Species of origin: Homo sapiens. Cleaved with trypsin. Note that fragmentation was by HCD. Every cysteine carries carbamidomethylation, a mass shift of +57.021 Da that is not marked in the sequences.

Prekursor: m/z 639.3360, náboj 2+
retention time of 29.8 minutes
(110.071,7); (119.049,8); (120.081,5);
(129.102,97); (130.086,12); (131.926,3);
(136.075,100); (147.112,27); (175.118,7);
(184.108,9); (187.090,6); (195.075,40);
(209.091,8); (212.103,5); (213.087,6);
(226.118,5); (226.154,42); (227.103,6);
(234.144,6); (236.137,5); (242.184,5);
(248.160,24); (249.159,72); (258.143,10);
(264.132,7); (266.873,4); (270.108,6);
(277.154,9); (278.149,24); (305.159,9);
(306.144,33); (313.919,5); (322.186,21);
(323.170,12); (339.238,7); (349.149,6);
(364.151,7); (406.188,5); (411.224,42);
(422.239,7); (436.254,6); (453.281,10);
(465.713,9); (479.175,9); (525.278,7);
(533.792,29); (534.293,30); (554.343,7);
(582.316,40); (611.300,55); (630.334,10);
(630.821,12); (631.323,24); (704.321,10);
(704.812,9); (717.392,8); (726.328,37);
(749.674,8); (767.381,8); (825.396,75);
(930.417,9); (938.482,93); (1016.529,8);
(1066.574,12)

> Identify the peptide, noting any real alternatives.
- NPKLVDAEYTK, probability 99%

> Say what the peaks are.
136.075 is imm Y | 129.102 is y1-H2O | 938.482 is y8 | 825.396 is y7 | 611.300 is y5 | 226.154 is int PK | 411.224 is y3 | 582.316 is y10²⁺ | 195.075 is b2-NH3 | 726.328 is y6 | 534.293 is y9²⁺ isotope | 533.792 is y9²⁺ | 147.112 is y1 | 248.160 is y2 | 322.186 is b3-H2O | 630.821 is parent-NH3²⁺ | 323.170 is b3-NH3 | 1066.574 is y9 | 130.086 is y1-NH3 | 453.281 is b4 | 630.334 is parent-H2O²⁺ | 479.175 is int DAEY | 184.108 is a2 | 339.238 is int PKL | 364.151 is int AEY | 525.278 is y9-NH3²⁺ | 436.254 is b4-NH3 | 242.184 is int KL | 212.103 is b2

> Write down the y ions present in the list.
y1, y2, y3, y5, y6, y7, y8, y9 and y10.